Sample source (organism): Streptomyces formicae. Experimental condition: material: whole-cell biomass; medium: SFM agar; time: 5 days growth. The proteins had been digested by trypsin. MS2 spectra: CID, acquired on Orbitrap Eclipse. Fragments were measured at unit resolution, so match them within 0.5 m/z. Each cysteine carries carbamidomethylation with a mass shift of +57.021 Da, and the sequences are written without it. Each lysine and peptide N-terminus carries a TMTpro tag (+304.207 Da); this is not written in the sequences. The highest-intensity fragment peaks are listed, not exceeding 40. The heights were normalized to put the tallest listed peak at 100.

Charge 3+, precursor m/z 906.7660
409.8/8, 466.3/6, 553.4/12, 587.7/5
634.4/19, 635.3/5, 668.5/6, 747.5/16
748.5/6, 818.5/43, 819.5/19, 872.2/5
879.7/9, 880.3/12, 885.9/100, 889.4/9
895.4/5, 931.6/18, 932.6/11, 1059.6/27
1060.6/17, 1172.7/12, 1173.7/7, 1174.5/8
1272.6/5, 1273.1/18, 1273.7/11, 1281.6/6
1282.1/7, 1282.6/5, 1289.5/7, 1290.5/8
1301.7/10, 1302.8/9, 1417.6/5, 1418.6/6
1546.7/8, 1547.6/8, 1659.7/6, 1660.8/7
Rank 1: DVDLALQLEQDDDEM[+15.9949]DQLHR, 99%
Formula: C106[13C]7H181N29[15N]2O44S
Theoretical neutral mass: 2717.2775 Da
Intensity explained: 78%
Bonds covered: 11 of 19
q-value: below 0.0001
Protein match: Phosphate-specific transport system accessory protein PhoU (KY5_3738, A0A291QB74)
Taxon: Streptomyces formicae
Measured neutral mass: 2717.276 Da
Fragment annotation: 885.9 (y14-H2O²⁺ or y14-NH3²⁺), 818.5 (b5), 1059.6 (b7), 819.5 (b5 isotope), 634.4 (b3), 931.6 (b6), 1060.6 (b7 isotope), 747.5 (b4), 553.4 (y4), 1172.7 (b8), 932.6 (b6 isotope), 1301.7 (b9), 1302.8 (b9 isotope), 1546.7 (y12), 1547.6 (y12 isotope), 409.8 (b5²⁺), 1174.5 (y9), 1289.5 (y10), 1173.7 (b8 isotope), 748.5 (b4 isotope), 668.5 (y5), 1418.6 (y11 isotope), 1659.7 (y13), 1417.6 (y11), 635.3 (b3 isotope), 587.7 (y9²⁺)